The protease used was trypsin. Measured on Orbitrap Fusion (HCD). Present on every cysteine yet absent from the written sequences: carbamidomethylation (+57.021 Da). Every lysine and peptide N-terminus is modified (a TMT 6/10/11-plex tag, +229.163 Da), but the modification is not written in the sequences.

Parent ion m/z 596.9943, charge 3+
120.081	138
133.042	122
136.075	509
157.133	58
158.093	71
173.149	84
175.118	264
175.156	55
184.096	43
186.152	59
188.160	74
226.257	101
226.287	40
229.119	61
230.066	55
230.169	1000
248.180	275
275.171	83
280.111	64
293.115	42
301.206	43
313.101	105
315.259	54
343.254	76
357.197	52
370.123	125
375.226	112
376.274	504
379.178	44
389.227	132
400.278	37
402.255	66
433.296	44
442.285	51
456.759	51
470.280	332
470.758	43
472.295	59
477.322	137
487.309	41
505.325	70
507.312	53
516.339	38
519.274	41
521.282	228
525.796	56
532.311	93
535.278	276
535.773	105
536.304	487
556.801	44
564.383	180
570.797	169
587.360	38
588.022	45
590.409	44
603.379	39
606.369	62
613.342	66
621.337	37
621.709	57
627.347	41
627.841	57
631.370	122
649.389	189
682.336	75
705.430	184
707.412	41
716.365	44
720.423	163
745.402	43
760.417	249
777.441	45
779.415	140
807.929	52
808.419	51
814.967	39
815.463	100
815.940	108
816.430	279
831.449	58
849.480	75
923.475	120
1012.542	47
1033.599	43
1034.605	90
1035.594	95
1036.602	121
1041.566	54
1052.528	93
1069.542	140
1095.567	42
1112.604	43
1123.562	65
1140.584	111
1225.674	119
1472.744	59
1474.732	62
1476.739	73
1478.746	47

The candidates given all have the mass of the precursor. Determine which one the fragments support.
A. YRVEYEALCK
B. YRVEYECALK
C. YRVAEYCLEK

Option A, YRVEYEALCK.

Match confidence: 99%
Peaks accounted for: tag ion (230.17), immonium Y (136.08), y1 (376.27), y2 (536.30), b6^2+ (535.28), b4-NH3 (760.42), y3 (649.39), b7^2+ (570.80), y4 (720.42), b6 (1069.54), b4^2+ (389.23), b3-NH3 (631.37), immonium C(cam) (133.04), b5-NH3 (923.48), b7 (1140.58), b2-NH3 (532.31), b6-NH3 (1052.53), b2^2+ (275.17), y5 (849.48), b7-NH3 (1123.56), y5-H2O (831.45), y6 (1012.54), b4 (777.44), b5^2+ (470.76), b8^2+ (627.35), y2-NH3 (519.27)